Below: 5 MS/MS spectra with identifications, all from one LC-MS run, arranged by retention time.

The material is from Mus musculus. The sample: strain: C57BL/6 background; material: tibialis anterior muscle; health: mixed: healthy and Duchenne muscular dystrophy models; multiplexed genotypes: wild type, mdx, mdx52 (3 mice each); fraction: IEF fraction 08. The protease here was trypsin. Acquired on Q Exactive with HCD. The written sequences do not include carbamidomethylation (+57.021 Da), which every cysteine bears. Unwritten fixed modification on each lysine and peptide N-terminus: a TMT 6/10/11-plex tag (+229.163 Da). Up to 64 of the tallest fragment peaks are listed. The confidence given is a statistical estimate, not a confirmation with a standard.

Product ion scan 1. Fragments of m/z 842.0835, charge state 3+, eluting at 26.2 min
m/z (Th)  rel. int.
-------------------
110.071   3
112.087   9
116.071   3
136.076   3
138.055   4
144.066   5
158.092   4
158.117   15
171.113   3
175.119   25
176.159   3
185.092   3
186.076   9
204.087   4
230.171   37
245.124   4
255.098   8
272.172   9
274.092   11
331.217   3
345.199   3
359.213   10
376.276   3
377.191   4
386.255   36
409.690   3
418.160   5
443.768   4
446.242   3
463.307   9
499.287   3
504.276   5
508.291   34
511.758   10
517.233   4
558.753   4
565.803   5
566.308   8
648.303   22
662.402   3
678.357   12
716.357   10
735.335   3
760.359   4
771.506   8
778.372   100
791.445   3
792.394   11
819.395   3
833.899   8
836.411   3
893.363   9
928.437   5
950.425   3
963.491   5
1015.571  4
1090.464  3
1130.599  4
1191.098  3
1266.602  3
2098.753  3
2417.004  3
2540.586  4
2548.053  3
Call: ESSDSTNTTIEDEDAKAPR
Assignment confidence: near certain, 99%
PTMs: only the fixed ones; Observed mass: 2523.229 Da
Explained peaks:
175.12 → y1
272.17 → y2
771.51 → y5
386.26 → y5++
443.77 → y6++
1015.57 → y7
508.29 → y7++
1130.60 → y8
565.80 → y8++
359.21 → b1
446.24 → b2
648.30 → b4
735.34 → b5
950.43 → b7
158.09 → y1-NH3
499.29 → y7-H2O++
678.36 → y10-NH3++
331.22 → a1
836.41 → prec-NH3+++
418.16 → int DSTN
112.09 → imm. R-NH3
230.17 → cleaved tag

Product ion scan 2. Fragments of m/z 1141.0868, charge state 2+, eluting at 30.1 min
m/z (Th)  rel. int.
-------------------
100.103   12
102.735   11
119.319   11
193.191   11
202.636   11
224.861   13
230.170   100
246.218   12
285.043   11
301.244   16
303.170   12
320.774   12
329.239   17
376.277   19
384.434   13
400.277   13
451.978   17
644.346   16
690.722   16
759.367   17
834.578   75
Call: VAEDDEDDDVDTKK
Assignment confidence: very likely, 90%
PTMs: only the fixed ones; Observed mass: 2280.159 Da
Explained peaks:
376.28 → y1
834.58 → y3
329.24 → b1
400.28 → b2
644.35 → b4
759.37 → b5
301.24 → a1
230.17 → cleaved tag

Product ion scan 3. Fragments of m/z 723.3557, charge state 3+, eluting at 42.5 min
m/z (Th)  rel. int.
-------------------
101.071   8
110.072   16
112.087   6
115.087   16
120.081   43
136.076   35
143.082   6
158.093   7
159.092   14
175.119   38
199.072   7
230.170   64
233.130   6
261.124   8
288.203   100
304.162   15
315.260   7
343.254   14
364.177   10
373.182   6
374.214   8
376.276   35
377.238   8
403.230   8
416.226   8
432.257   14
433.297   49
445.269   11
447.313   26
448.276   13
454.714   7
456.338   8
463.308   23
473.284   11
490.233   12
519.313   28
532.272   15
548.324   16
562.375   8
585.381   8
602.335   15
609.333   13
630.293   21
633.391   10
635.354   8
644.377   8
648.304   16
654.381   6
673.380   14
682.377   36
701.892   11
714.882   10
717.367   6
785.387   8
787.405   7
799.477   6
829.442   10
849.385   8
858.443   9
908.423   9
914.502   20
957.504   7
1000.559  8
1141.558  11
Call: DESSPYAAM(+15.99)LAAQDVAQR
Assignment confidence: very likely, 90%
PTMs: oxidation on M9; Observed mass: 2167.045 Da
Explained peaks:
175.12 → y1
374.21 → y3
473.28 → y4
787.41 → y7
858.44 → y8
648.30 → b4
908.42 → b6
158.09 → y1-NH3
630.29 → b4-H2O
101.07 → imm. Q
112.09 → imm. R-NH3
136.08 → imm. Y
230.17 → cleaved tag

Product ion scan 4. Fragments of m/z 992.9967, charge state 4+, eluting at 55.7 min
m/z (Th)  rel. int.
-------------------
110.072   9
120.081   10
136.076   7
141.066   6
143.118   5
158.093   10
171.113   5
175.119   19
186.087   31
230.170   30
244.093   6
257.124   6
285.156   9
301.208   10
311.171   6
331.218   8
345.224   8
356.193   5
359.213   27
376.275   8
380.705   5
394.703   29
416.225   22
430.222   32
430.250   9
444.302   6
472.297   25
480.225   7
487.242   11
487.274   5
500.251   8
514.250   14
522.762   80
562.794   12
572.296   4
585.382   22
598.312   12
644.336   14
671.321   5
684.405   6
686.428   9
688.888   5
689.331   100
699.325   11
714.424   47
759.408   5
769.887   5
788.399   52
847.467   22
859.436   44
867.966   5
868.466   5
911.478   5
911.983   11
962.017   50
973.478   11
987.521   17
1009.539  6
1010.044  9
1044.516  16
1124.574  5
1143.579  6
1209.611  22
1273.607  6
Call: AEGSDVANAVLDGADCIM(+15.99)LSGETAKGDYPLEAVR
Assignment confidence: very likely, 90%
PTMs: oxidation on M18; Observed mass: 3967.958 Da
Explained peaks:
175.12 → y1
345.22 → y3
684.41 → y6
847.47 → y7
688.89 → y10++
867.97 → y14++
911.48 → y15++
301.21 → b1
430.25 → b2
487.27 → b3
689.33 → b5
788.40 → b6
859.44 → b7
973.48 → b8
1044.52 → b9
1143.58 → b10
158.09 → y1-NH3
671.32 → b5-H2O
244.09 → int DGA
257.12 → int ANA
285.16 → int VAN
356.19 → int VANA
136.08 → imm. Y
230.17 → cleaved tag
868.47 → y14++ M+1
911.98 → y15++ M+1

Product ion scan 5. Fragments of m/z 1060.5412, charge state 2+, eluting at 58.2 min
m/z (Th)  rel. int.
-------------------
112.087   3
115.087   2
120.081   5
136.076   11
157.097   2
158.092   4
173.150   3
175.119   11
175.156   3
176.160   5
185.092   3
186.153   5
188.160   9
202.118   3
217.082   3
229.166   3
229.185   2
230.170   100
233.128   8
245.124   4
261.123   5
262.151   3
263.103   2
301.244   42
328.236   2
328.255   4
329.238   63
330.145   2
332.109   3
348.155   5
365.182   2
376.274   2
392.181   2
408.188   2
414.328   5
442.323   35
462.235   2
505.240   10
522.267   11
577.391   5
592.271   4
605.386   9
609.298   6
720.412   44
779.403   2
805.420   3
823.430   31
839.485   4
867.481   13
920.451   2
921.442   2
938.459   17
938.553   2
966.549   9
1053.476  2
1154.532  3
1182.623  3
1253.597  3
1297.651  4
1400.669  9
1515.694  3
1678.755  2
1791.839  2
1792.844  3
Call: VLYDFVTDDTISPYSR
Assignment confidence: near certain, 99%
PTMs: only the fixed ones; Observed mass: 2119.068 Da
Explained peaks:
175.12 → y1
262.15 → y2
522.27 → y4
609.30 → y5
823.43 → y7
938.46 → y8
1053.48 → y9
1154.53 → y10
1253.60 → y11
1400.67 → y12
1515.69 → y13
1678.76 → y14
1791.84 → y15
329.24 → b1
442.32 → b2
605.39 → b3
720.41 → b4
867.48 → b5
966.55 → b6
1182.62 → b8
1297.65 → b9
158.09 → y1-NH3
245.12 → y2-NH3
408.19 → y3-NH3
505.24 → y4-NH3
592.27 → y5-NH3
805.42 → y7-H2O
920.45 → y8-H2O
301.24 → a1
414.33 → a2
577.39 → a3
839.49 → a5
938.55 → a6
157.10 → int SP-CO
185.09 → int SP
217.08 → int TD
233.13 → int PY-CO
261.12 → int PY
263.10 → int DF
330.15 → int SPY-H2O
332.11 → int TDD
348.16 → int SPY
392.18 → int LYD
112.09 → imm. R-NH3
120.08 → imm. F
136.08 → imm. Y
230.17 → cleaved tag
1792.84 → y15 M+1